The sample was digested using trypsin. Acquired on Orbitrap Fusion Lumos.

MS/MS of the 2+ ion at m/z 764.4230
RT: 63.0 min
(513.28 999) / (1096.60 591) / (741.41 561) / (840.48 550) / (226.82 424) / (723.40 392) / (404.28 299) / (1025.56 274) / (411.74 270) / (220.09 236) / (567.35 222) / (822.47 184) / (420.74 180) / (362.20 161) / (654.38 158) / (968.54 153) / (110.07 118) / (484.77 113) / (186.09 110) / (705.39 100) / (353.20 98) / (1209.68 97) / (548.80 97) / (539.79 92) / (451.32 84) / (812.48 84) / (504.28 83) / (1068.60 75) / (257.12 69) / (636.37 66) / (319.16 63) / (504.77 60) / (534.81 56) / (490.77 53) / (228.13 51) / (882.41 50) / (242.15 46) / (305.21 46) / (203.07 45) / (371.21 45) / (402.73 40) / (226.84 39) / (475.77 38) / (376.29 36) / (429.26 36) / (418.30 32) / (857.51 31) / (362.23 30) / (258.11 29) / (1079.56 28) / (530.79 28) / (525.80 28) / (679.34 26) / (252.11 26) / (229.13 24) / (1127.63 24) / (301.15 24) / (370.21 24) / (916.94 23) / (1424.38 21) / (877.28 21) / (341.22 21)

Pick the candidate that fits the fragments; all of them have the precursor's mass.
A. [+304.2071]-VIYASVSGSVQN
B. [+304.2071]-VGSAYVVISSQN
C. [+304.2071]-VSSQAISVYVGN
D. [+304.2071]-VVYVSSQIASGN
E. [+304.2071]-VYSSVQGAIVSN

(E)

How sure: 99%
Ion assignments:
  186.09 internal QG
  203.07 y2-NH3
  220.09 y2
  228.13 internal VQ
  242.15 internal GAI
  257.12 internal QGA
  301.15 y3-H2O
  305.21 tag ion
  319.16 y3
  341.22 internal GAIV
  370.21 internal QGAI
  376.29 a1
  404.28 b1
  567.35 b2
  636.37 b3-H2O
  654.38 b3
  723.40 b4-H2O
  741.41 b4
  812.48 a5
  822.47 b5-H2O
  840.48 b5
  968.54 b6
  1025.56 b7
  1068.60 a8
  1079.56 b8-NH3
  1096.60 b8
  1209.68 b9